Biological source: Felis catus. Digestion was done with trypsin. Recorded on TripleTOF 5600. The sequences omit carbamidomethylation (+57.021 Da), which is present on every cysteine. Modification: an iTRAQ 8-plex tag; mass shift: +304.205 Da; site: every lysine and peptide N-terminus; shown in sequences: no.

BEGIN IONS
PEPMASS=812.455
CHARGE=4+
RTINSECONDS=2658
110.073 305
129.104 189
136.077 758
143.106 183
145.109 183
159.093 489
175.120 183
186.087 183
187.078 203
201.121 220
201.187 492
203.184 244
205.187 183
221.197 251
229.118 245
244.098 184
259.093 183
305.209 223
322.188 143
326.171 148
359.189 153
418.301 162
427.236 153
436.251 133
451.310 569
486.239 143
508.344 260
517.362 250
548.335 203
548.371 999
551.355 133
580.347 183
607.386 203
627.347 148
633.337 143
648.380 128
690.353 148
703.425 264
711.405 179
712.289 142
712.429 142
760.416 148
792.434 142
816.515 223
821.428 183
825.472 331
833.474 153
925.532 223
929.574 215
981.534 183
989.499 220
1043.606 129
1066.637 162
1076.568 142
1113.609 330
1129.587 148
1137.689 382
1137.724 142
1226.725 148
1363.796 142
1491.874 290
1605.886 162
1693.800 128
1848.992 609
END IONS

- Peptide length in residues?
  24 amino acid residues.

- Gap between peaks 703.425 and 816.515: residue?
  The residue mass of leucine or isoleucine (L/I) is 113.084, which matches the gap of 113.090.

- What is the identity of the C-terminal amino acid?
  K (lysine).

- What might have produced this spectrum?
  LVEGILHAPEAGWGNLVYVVNYPK
Chance of being right: 0.99

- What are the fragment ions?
  * 110.073 = imm. H
* 136.077 = imm. Y
* 159.093 = imm. W
* 201.121 = internal VE-CO
* 229.118 = internal VE
* 305.209 = intact tag
* 322.188 = internal LHA
* 418.301 = b1
* 451.310 = y1
* 517.362 = b2
* 548.371 = y2
* 703.425 = b4
* 816.515 = b5
* 825.472 = y4
* 981.534 = b16²⁺
* 1066.637 = b7
* 1137.689 = b8
* 1363.796 = b10
* 1491.874 = b12
* 1848.992 = b15